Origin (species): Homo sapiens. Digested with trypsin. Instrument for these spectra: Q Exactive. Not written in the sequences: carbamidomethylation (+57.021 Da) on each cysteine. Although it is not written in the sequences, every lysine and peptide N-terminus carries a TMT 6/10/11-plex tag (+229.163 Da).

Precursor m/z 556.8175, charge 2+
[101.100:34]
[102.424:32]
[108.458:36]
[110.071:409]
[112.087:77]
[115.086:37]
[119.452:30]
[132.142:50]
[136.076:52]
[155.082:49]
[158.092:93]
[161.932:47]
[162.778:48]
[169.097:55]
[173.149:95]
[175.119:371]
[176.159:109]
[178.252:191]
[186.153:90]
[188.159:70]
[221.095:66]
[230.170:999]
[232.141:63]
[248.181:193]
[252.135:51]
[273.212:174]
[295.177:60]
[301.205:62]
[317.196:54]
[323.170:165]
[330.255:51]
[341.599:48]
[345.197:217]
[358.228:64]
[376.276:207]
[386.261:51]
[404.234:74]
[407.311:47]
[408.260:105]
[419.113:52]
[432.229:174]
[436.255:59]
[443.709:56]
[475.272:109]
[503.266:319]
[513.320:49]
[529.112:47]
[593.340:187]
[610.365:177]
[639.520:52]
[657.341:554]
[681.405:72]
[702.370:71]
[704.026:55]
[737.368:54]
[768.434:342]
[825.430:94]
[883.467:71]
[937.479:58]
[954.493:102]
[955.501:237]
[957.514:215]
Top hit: DSAPGPALR
Match probability: 99%
Modifications: only the fixed ones
Molecular formula: C45[13C]4H82N13[15N]O15
Explained intensity: 53%
Cleavages seen: 7 of 8
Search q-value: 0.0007
Observed mass: 1111.620 Da
Order taken from the database: P6-A7
Peaks accounted for:
112.087 imm. R-NH3
158.092 y1-NH3
175.119 y1
230.170 intact tag
252.135 int(PGP)
323.170 int(APGP)
345.197 b1
404.234 a2
432.229 b2
436.255 int(PGPAL)
475.272 a3
503.266 b3
513.320 y5
593.340 y6-NH3
610.365 y6
657.341 b5
681.405 y7
768.434 y8
825.430 b7